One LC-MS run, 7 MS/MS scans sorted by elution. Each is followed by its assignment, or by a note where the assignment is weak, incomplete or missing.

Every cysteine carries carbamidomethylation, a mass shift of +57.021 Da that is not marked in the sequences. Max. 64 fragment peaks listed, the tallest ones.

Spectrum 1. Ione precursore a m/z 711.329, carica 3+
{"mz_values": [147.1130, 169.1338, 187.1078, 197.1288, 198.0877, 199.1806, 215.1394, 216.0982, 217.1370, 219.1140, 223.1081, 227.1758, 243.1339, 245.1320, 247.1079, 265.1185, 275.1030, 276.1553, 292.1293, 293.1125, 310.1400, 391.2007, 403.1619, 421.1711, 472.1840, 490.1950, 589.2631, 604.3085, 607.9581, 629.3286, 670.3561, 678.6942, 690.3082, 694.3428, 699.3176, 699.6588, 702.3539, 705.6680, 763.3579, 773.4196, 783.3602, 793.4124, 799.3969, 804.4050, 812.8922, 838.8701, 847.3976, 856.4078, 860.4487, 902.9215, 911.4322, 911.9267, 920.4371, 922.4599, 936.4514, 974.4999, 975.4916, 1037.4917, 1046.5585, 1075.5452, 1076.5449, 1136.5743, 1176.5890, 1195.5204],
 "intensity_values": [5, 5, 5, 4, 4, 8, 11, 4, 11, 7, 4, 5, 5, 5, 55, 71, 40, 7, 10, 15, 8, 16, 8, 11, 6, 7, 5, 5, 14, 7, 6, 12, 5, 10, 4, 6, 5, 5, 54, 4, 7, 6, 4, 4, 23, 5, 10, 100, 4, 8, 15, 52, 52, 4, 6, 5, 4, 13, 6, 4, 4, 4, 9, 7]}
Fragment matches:
147.1130: y1 +K
276.1553: y2 +E
670.3561: y6
799.3969: y7 +E
936.4514: y8 +H
1037.4917: y9 +T
1136.5743: y10 +V
763.3579: y13 2+ +TCQ
812.8922: y14 2+ +V
856.4078: y15 2+ +S
920.4371: y16 2+ +Q
293.1125: b2 +[+42.0106]-SY
421.1711: b3 +Q
391.2007: y7-H2O 2+
847.3976: y15-H2O 2+
911.4322: y16-H2O 2+
911.9267: y16-NH3 2+
275.1030: b2-H2O
403.1619: b3-H2O
490.1950: b4-H2O
589.2631: b5-H2O
690.3082: b6-H2O
265.1185: a2
187.1078: internal SV
198.0877: internal QS-H2O
216.0982: internal QS
292.1293: internal YQ
Shortlist:
1. [+42.0106]-SYQSVTCQVTHEGHTVEK (85%)
2. other (15%)
Chemical formula: C89H138N26O33S
Monoisotopic mass: 2130.9640 Da
Measured neutral mass: 2130.965 Da

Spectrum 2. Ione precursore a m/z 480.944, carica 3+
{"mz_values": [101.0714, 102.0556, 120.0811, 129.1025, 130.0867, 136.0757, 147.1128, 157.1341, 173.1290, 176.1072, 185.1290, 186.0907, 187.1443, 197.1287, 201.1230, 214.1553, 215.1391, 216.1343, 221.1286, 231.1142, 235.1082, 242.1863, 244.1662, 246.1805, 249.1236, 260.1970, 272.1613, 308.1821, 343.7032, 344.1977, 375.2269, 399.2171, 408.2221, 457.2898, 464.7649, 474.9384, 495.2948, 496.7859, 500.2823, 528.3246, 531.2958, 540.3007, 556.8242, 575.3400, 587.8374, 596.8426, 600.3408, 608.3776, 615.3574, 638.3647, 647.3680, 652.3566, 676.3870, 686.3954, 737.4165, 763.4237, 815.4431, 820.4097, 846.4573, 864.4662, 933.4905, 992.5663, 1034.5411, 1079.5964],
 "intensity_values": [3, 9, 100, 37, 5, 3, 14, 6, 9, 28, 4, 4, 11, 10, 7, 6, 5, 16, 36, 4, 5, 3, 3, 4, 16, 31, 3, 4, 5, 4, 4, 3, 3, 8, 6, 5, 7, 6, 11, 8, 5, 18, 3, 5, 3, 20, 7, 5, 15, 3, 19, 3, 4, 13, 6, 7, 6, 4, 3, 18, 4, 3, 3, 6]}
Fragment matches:
147.1128: y1 +K
244.1662: y2 +P
457.2898: y4 +GR
528.3246: y5 +A
615.3574: y6 +S
308.1821: y6 2+
686.3954: y7 +A
343.7032: y7 2+
815.4431: y8 +E
408.2221: y8 2+
464.7649: y9 2+ +L
500.2823: y10 2+ +A
556.8242: y11 2+ +I
600.3408: y12 2+ +S
129.1025: y1-H2O
130.0867: y1-NH3
399.2171: y8-H2O 2+
495.2948: b5-H2O
608.3776: b6-H2O
737.4165: b7-H2O
101.0714: a1
214.1553: a2
474.9384: precursor-H2O 3+
272.1613: internal SIA
102.0556: E immonium
Shortlist:
1. QLSIALEASAGRPK (99%)
Chemical formula: C62H109N19O20
Monoisotopic mass: 1439.8096 Da
Measured neutral mass: 1439.810 Da

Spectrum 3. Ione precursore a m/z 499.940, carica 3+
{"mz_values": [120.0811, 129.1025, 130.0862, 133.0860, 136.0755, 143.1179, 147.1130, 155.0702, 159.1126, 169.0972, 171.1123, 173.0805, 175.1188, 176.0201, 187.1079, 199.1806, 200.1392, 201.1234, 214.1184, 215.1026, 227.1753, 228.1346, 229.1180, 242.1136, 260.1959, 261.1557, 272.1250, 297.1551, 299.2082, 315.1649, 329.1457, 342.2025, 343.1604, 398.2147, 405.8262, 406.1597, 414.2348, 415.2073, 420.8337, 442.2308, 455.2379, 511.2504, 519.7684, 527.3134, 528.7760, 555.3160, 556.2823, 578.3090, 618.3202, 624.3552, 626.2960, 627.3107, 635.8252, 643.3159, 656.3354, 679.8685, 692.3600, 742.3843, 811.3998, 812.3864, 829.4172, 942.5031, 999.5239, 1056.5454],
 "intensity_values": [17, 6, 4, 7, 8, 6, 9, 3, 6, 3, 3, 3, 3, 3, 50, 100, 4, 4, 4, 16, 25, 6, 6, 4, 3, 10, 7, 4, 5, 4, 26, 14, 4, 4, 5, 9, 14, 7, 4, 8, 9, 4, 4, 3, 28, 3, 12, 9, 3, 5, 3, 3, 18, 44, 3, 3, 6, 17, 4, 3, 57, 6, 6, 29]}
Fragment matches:
147.1130: y1 +K
261.1557: y2 +N
398.2147: y3 +H
455.2379: y4 +G
556.2823: y5 +T
643.3159: y6 +S
742.3843: y7 +V
829.4172: y8 +S
415.2073: y8 2+
942.5031: y9 +I
999.5239: y10 +G
1056.5454: y11 +G
528.7760: y11 2+
578.3090: y12 2+ +V
635.8252: y13 2+ +D
692.3600: y14 2+ +I
227.1753: b2 +II
342.2025: b3 +D
555.3160: b6 +VGG
129.1025: y1-H2O
130.0862: y1-NH3
626.2960: y6-NH3
811.3998: y8-H2O
812.3864: y8-NH3
519.7684: y11-H2O 2+
627.3107: y13-NH3 2+
199.1806: a2
143.1179: internal GI-CO
159.1126: internal SV-CO
169.0972: internal SV-H2O
171.1123: internal GI
187.1079: internal SV
201.1234: internal IS
214.1184: internal VGG
215.1026: internal DV
228.1346: internal GGI
229.1180: internal ID
272.1250: internal DVG
315.1649: internal GGIS
329.1457: internal DVGG
Shortlist:
1. IIDVGGISVSTGHNK at M+1 (99%)
Chemical formula: C64H109N19O22
Monoisotopic mass: 1495.7995 Da
Measured neutral mass: 1496.798 Da (M+1 peak)

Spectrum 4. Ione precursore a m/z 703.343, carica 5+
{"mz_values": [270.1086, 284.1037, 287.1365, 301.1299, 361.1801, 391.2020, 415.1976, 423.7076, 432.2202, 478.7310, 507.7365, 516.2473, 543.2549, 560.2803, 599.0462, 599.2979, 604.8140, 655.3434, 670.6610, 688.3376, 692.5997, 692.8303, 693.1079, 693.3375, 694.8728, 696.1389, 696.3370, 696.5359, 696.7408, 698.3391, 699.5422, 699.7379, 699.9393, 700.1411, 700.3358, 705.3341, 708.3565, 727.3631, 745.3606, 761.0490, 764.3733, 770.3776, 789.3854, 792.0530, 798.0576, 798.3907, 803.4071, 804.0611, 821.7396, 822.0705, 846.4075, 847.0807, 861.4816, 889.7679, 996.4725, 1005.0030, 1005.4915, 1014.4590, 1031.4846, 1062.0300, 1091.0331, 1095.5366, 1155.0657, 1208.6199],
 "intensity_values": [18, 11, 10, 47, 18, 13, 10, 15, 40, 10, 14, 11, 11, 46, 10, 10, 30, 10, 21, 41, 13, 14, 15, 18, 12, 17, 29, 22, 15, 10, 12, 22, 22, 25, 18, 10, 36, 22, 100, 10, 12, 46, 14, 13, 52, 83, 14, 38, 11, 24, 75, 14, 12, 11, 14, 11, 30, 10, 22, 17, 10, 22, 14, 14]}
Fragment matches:
361.1801: y3 +EGR
432.2202: y4 +A
560.2803: y5 +Q
688.3376: y6 +Q
745.3606: y7 +G
846.4075: y8 +T
423.7076: y8 2+
1031.4846: y10 +GQ
516.2473: y10 2+
301.1299: b2 +YH
1005.4915: b18 2+
670.6610: b18 3+
1062.0300: b19 2+ +I
708.3565: b19 3+
727.3631: b20 3+ +G
1155.0657: b21 2+ +E
770.3776: b21 3+
804.0611: b22 3+ +T
415.1976: y4-NH3
543.2549: y5-NH3
478.7310: y9-H2O 2+
1014.4590: y10-NH3
507.7365: y10-NH3 2+
699.5422: precursor-H2O 5+
699.7379: precursor-NH3 5+
287.1365: internal GQT
699.9393: precursor-NH3 5+ iso1
700.1411: precursor-NH3 5+ iso2
700.3358: precursor-NH3 5+ iso3
Shortlist:
1. YHTYDLAAHGGVRPPCTLIGETAGQTGQQAEGR at M+1 (90%)
Chemical formula: C149H231N47O50S
Monoisotopic mass: 3510.6699 Da
Measured neutral mass: 3511.679 Da (M+1 peak)

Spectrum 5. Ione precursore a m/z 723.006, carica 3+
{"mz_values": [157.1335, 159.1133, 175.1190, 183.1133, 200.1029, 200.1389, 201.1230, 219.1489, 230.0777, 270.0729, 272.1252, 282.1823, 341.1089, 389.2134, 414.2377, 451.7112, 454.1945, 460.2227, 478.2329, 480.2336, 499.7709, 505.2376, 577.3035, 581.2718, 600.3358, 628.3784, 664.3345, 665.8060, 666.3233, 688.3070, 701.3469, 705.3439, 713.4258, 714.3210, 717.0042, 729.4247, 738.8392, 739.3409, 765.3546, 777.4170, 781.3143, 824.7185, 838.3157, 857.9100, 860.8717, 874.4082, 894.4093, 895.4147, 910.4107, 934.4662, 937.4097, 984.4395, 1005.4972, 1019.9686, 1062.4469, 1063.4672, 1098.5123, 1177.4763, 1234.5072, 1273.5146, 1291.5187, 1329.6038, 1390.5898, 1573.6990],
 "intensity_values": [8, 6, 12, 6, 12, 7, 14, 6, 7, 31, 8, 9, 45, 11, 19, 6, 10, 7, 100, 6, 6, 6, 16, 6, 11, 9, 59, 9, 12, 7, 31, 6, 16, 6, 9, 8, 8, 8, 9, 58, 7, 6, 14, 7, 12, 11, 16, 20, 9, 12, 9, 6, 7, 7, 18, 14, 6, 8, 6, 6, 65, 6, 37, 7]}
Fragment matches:
175.1190: y1 +R
505.2376: y4 +SNE
765.3546: y6 +M[+15.9949]I
451.7112: y7 2+ +H
1329.6038: y11
738.8392: y12 2+ +F
860.8717: y14 2+ +DE
910.4107: y15 2+ +V
200.1389: b2 +KA
934.4662: b8
1005.4972: b9 +A
183.1133: b2-NH3
701.3469: precursor-CH4SO 3+
717.0042: precursor-NH3 3+
739.3409: y12 2+ iso1
Shortlist:
1. KAFVDEFPACVHM[+15.9949]ISNER at M+1 (90%)
Chemical formula: C94H144N26O29S2
Monoisotopic mass: 2165.0034 Da
Measured neutral mass: 2165.996 Da (M+1 peak)

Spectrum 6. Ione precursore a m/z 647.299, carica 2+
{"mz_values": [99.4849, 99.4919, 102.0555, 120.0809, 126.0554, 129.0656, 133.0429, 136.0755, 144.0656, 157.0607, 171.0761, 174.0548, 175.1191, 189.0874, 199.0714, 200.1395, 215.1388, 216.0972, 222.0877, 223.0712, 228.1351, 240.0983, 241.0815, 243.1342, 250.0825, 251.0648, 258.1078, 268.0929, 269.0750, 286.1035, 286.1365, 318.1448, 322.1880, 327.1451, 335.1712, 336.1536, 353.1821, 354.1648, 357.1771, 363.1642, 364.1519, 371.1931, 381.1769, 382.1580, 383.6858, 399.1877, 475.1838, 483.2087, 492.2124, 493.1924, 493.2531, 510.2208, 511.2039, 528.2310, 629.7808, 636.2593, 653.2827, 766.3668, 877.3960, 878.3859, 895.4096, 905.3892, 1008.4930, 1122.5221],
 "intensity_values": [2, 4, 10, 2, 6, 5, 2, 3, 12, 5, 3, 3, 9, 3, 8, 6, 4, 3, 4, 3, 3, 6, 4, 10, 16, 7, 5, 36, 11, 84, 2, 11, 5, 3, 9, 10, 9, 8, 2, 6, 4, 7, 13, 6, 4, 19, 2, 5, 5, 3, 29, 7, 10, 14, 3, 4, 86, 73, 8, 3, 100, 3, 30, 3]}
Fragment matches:
175.1191: y1 +R
322.1880: y2 +F
493.2531: y4 +GN
653.2827: y5 +C
327.1451: y5 2+
766.3668: y6 +I
383.6858: y6 2+
895.4096: y7 +E
1008.4930: y8 +I
286.1035: b2 +[+42.0106]-EN
399.1877: b3 +I
528.2310: b4 +E
636.2593: y5-NH3
877.3960: y7-H2O
878.3859: y7-NH3
268.0929: b2-H2O
269.0750: b2-NH3
381.1769: b3-H2O
382.1580: b3-NH3
510.2208: b4-H2O
511.2039: b4-NH3
144.0656: a1
258.1078: a2
371.1931: a3
200.1395: internal NI-CO
215.1388: internal IE-CO
228.1351: internal NI
243.1342: internal IE
357.1771: internal NIE
102.0555: E immonium
120.0809: F immonium
133.0429: C(cam) immonium
Shortlist:
1. [+42.0106]-ENIEICGNFR (50%)
2. other (50%)
Measured neutral mass: 1292.583 Da

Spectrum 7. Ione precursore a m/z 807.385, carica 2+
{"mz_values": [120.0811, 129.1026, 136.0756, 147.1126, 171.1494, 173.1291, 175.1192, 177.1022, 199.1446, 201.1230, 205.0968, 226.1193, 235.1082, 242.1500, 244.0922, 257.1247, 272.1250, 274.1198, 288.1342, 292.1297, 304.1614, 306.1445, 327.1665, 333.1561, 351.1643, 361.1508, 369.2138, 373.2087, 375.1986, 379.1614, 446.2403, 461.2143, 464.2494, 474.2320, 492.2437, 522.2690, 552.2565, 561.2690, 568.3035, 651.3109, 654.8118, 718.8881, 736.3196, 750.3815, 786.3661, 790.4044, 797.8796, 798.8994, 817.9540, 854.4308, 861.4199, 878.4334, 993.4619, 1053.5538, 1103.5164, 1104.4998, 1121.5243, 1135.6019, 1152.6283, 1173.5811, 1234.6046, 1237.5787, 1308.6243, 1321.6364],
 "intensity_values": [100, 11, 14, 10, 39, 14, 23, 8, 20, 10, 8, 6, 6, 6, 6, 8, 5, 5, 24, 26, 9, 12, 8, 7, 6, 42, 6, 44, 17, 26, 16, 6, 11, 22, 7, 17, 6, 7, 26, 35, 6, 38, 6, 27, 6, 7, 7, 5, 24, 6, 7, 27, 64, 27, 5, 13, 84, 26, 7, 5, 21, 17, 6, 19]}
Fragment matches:
175.1192: y1 +R
304.1614: y2 +E
375.1986: y3 +A
522.2690: y4 +F
651.3109: y5 +E
750.3815: y6 +V
878.4334: y7 +Q
993.4619: y8 +D
1121.5243: y9 +Q
561.2690: y9 2+
1234.6046: y10 +I
1321.6364: y11 +S
292.1297: b3 +SGF
379.1614: b4 +S
492.2437: b5 +I
861.4199: y7-NH3
1103.5164: y9-H2O
1104.4998: y9-NH3
552.2565: y9-H2O 2+
274.1198: b3-H2O
361.1508: b4-H2O
474.2320: b5-H2O
351.1643: a4
464.2494: a5
797.8796: precursor-H2O 2+
173.1291: internal SI-CO
177.1022: internal GF-CO
201.1230: internal SI
205.0968: internal GF
235.1082: internal FS
242.1500: internal IQ
244.0922: internal QD
120.0811: F immonium
Shortlist:
1. SGFSIQDQVEFAER at M+1 (99%)
Chemical formula: C70H105N19O25
Monoisotopic mass: 1611.7529 Da
Measured neutral mass: 1612.755 Da (M+1 peak)

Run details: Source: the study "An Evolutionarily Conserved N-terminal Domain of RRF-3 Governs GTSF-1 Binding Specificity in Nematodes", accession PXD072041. The study covers Caenorhabditis briggsae and Pristionchus pacificus. The study tests whether the nematode GTSF-1 binds the RNA-dependent RNA polymerase RRF-3, rather than PIWI, across nematode species, and maps the binding domain. Immunoprecipitation with mass spectrometry of GTSF-1 from gravid adult lysates of C. briggsae and P. pacificus was compared with rabbit IgG control pull-downs or gtsf-1 deletion animals, with 4 biological replicates. Sample conditions: material: whole animals (gravid adults); genotype: wild type; treatment: IgG control (rabbit IgG); time: adult; extract: immunoprecipitation. The digesting enzyme was trypsin. Instrument used: Q Exactive Plus. Fragmentation used: HCD.